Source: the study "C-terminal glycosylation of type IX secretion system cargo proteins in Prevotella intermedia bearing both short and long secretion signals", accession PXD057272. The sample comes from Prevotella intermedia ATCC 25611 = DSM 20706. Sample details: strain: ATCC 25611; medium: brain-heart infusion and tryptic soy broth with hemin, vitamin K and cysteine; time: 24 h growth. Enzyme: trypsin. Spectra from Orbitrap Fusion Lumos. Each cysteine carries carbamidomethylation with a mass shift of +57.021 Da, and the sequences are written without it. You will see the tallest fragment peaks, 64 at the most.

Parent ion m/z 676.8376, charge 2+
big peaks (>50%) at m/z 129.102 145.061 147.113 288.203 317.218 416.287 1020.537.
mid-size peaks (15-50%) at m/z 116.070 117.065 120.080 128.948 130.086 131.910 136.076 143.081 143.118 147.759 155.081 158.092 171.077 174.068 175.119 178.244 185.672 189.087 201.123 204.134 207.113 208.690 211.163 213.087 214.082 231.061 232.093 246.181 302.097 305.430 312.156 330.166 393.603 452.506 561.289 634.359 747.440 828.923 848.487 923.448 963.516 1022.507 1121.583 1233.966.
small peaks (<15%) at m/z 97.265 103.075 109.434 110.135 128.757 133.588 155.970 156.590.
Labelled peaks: {"147.113": "y1", "246.181": "y2", "317.218": "y3", "416.287": "y4", "634.359": "y5", "747.440": "y6", "848.487": "y7", "963.516": "y8", "1020.537": "y9", "1121.583": "y10", "145.061": "b2", "232.093": "b3", "129.102": "y1-H2O", "130.086": "y1-NH3", "214.082": "b3-H2O", "117.065": "a2", "171.077": "internal ST-H2O", "189.087": "internal ST", "312.156": "internal DTL-H2O", "330.166": "internal DTL"}
ID: SGSTGDTLW[Dioxidation]VAVK, very likely, 90%
PTMs: dioxidation on W9; Precursor mass error: -1.0 ppm; Neutral mass: 1351.661 Da